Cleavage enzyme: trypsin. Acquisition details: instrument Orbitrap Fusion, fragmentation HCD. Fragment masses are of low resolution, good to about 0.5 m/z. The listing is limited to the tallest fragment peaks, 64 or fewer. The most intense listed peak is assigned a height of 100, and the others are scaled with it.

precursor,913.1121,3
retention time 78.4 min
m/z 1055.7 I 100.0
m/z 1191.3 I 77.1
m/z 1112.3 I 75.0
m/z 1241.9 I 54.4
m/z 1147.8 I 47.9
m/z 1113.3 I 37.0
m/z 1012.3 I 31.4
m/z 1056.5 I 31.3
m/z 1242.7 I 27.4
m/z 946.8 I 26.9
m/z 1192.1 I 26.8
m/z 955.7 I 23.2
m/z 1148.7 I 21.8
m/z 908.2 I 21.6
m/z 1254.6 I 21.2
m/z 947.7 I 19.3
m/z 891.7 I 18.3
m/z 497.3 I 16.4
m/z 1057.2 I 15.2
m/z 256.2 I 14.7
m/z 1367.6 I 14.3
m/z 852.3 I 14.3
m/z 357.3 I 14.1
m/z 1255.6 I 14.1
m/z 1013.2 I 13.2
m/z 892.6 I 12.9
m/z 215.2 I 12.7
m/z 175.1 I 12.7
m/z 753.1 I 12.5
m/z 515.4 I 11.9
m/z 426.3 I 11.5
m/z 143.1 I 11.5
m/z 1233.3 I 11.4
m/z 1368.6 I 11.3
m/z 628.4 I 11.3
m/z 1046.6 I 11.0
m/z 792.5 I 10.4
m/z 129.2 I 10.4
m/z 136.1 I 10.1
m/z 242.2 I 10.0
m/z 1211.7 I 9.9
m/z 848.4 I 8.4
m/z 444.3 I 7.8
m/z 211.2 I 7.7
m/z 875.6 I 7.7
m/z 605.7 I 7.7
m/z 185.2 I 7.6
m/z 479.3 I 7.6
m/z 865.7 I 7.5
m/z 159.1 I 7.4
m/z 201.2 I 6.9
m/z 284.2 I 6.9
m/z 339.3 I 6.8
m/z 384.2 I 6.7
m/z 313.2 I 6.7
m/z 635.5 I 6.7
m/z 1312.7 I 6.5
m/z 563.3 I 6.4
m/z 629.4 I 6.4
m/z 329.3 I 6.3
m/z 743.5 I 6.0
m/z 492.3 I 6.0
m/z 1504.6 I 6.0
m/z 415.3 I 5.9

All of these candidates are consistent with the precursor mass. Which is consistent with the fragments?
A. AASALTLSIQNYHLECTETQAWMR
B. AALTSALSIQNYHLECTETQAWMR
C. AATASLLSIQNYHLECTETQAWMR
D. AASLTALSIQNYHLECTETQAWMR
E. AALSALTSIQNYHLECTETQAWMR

Chosen: B (AALTSALSIQNYHLECTETQAWMR).

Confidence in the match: 0.99
Ion assignments:
136.1  immonium Y
143.1  b2
159.1  immonium W
175.1  y1
256.2  b3
329.3  a4
339.3  b4-H2O
357.3  b4
426.3  b5-H2O
444.3  b5
492.3  y3
497.3  b6-H2O
515.4  b6
563.3  y4
628.4  b7
753.1  y12^2+
792.5  y6
891.7  y14^2+
946.8  y15-H2O^2+ or y15-NH3^2+
955.7  y15^2+
1012.3  y16^2+
1046.6  y17-H2O^2+
1055.7  y17^2+
1112.3  y18^2+
1147.8  y19^2+
1191.3  y20^2+
1241.9  y21^2+
1254.6  y10
1255.6  y10 M+1
1367.6  y11
1368.6  y11 M+1
1504.6  y12